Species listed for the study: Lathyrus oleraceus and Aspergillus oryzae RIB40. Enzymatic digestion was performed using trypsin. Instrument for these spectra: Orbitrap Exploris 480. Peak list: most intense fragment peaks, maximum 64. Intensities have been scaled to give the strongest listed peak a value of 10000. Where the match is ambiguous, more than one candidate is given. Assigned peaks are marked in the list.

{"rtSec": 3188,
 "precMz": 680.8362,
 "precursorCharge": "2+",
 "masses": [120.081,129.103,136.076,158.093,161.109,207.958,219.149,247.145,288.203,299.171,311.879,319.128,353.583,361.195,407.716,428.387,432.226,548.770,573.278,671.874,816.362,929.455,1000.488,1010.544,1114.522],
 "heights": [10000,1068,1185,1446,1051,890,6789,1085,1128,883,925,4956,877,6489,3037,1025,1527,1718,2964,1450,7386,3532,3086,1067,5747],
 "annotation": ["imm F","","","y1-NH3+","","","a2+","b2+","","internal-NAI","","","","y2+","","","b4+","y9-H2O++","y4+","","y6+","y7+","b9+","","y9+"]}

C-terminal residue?
R = arginine.

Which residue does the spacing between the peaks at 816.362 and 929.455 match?
The gap amounts to 113.093; the matching residue is leucine or isoleucine (L/I) at residue mass 113.084.

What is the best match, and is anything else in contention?
FVNAINEPDWR
Certainty: very high
Next best: none